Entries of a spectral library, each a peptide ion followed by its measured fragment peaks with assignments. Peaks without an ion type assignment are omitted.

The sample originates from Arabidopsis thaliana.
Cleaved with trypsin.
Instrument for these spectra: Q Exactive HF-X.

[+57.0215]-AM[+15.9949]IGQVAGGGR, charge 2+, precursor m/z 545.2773
101.071(367) [a1+],
112.087(35) [imm R-NH3],
158.093(66) [y1-NH3+],
175.119(185) [y1+],
212.103(92) [b2-CH4SO+],
233.132(80) [int(M[+15.9949]I-CO)],
261.126(35) [int(M[+15.9949]I)],
276.101(693) [b2+],
285.155(85) [int(GQV)],
289.161(58) [y3+],
299.172(56) [int(IGQ)],
329.155(48) [y4-NH3+],
346.183(173) [y4+],
356.192(34) [int(GQVA)],
389.184(86) [b3+],
400.194(37) [y5-NH3+],
417.220(385) [y5+],
446.207(38) [b4+],
516.289(303) [y6+],
627.324(60) [y7-NH3+],
644.347(245) [y7+],
684.347(105) [y8-NH3+],
701.368(999) [y8+],
814.454(753) [y9+],
897.490(67) [y10-CH4SO+],
961.479(54) [y10+]
Match confidence: fairly high